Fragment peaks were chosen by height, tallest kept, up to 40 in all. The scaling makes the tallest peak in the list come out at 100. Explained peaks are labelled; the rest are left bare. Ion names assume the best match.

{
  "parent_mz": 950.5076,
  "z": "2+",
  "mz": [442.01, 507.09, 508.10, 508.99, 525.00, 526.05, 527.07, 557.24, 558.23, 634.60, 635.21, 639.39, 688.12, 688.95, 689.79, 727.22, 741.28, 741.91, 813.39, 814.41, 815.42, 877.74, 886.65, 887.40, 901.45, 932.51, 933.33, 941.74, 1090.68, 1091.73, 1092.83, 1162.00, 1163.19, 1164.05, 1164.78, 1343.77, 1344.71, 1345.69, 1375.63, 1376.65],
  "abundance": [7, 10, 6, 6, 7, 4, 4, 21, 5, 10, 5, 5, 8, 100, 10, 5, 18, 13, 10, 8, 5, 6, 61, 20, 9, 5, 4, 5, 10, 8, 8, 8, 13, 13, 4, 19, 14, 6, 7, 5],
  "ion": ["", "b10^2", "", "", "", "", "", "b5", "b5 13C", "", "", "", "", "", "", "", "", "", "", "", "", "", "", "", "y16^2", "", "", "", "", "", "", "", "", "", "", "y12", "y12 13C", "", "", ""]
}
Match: VREGDSVVIGQC[+57.0215]RPLSK
Probability: 0.90
Modified residues: carbamidomethylation on C12
Calculated monoisotopic mass: 1898.9996 Da
Explained intensity: 16%
Organism: Chlamydomonas reinhardtii
Neutral mass: 1899.001 Da
Order not shown by the fragments: R2-D5, S6-G10, Q11-K17

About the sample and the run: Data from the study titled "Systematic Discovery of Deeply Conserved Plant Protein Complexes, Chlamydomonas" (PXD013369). The sample material stems from Chlamydomonas reinhardtii. The sample: run type: fraction series; strain: UTEX 2337 (cell wall-less); material: whole cells; extract: nuclear extract (CelLytic PN kit); method: size exclusion fractionation (BioSep-SEC-s4000), Orbitrap Fusion; fraction: 14. The proteins were cleaved with trypsin. The fragment scans are low resolution (about ±0.5 m/z).